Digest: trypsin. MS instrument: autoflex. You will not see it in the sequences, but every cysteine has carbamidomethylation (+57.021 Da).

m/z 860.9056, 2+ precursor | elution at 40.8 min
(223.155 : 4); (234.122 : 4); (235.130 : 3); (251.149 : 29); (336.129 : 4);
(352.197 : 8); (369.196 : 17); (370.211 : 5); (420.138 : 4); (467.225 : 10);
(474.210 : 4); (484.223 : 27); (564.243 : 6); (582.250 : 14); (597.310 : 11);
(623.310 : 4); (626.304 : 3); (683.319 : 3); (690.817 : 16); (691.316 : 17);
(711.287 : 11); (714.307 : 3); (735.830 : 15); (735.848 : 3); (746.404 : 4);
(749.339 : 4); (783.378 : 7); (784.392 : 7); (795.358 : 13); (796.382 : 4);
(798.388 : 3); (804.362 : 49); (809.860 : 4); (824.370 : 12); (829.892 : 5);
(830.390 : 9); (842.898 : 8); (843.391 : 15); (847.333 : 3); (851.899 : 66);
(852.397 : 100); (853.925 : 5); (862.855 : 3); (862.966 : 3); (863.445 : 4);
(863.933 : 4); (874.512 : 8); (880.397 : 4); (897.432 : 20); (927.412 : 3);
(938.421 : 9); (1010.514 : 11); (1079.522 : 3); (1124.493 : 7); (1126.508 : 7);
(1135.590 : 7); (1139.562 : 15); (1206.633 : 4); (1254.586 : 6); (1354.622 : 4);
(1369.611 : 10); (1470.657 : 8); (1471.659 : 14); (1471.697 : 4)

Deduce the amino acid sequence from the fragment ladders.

The neutral mass calculated from the precursor m/z 860.9056 and charge 2+ is 1719.797 Da.

In the y series, reading runs from the C-terminus and begins at water plus a proton (19.018):
y? 369.196: +350.178 = a gap that this step does not resolve
y? 484.223: +115.027 = D
y? 597.310: +113.087 = L/I
y? 783.378: +186.068 = W
y? 897.432: +114.054 = N
y? 1010.514: +113.082 = L/I
y? 1139.562: +129.048 = E
y? 1254.586: +115.024 = D
y? 1369.611: +115.025 = D
y? 1470.657: +101.046 = T
Spacing between the final y ion and MH+: 250.15 = a gap (could be H + L/I, in either order)

The b-ion series, read from the N-terminus, with a start of 1.007 (one proton):
b2 251.149: +250.142 = a gap (could be H + L/I, in either order)
b3 352.197: +101.048 = T
b4 467.225: +115.028 = D
b5 582.250: +115.025 = D
b6 711.287: +129.037 = E
b7 824.370: +113.083 = L/I
b8 938.421: +114.051 = N
b9 1124.493: +186.072 = W

Partial sequence: [250.142]TDDELNWLD[350.178]. Any L could be I.

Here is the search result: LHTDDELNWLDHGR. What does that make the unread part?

Gap 250.142 -> LH (250.143)
Gap 350.178 -> HGR (350.181)
Its calculated mass is 1719.796 Da, and the precursor gives 1719.797.

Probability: 99%
Assigned peaks: 369.196 [y3 +HGR], 484.223 [y4 +D], 597.310 [y5 +L], 783.378 [y6 +W], 897.432 [y7 +N], 1010.514 [y8 +L], 1139.562 [y9 +E], 1254.586 [y10 +D], 1369.611 [y11 +D], 1470.657 [y12 +T], 735.830 [y12^2], 804.362 [y13^2 +H], 251.149 [b2 +LH], 352.197 [b3 +T], 467.225 [b4 +D], 582.250 [b5 +D], 711.287 [b6 +E], 824.370 [b7 +L], 938.421 [b8 +N], 1124.493 [b9 +W], 880.397 [y7-NH3], 795.358 [y13-H2O^2], 564.243 [b5-H2O], 1471.659 [b12-H2O], 223.155 [a2], 796.382 [a7], 851.899 [precursor-H2O^2], 852.397 [precursor-NH3^2]